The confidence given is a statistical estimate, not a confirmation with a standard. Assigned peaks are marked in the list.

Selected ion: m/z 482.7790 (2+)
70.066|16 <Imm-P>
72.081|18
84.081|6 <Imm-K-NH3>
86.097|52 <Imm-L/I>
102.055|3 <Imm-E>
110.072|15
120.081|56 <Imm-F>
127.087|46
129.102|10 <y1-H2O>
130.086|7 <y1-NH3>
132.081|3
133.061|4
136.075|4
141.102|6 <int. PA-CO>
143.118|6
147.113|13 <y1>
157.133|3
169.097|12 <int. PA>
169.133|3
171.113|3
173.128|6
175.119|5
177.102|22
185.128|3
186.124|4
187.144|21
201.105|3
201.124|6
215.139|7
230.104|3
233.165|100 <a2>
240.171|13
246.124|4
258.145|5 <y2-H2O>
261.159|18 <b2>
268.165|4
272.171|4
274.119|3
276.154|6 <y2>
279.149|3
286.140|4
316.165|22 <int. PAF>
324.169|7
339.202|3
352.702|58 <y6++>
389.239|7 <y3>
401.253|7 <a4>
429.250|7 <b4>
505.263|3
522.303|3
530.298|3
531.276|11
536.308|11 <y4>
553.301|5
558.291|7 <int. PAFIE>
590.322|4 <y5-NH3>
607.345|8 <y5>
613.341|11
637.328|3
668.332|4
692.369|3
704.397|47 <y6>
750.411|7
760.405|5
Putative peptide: FIPAFIEK
Probability: 0.99
Modified residues: none
Elemental formula: C49H73N9O11
Monoisotopic mass: 963.5430 Da
Share of listed intensity explained: 63%
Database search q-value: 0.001
Protein: Dolichol-phosphate mannosyltransferase subunit 1 (PSYICH_LOCUS10998, A0A9P0D6C0)
Order not fixed by the main ion series: F1-I2

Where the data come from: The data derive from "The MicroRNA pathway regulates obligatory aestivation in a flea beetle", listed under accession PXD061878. Species sampled: Psylliodes chrysocephalus. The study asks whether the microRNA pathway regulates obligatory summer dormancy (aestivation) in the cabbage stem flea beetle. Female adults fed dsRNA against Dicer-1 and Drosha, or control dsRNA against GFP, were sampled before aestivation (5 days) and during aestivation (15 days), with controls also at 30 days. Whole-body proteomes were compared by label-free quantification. The sample: material: whole body, adult females (pool of 4). Proteins were subjected to digestion with trypsin. Fragmentation by HCD; spectra measured on Q Exactive.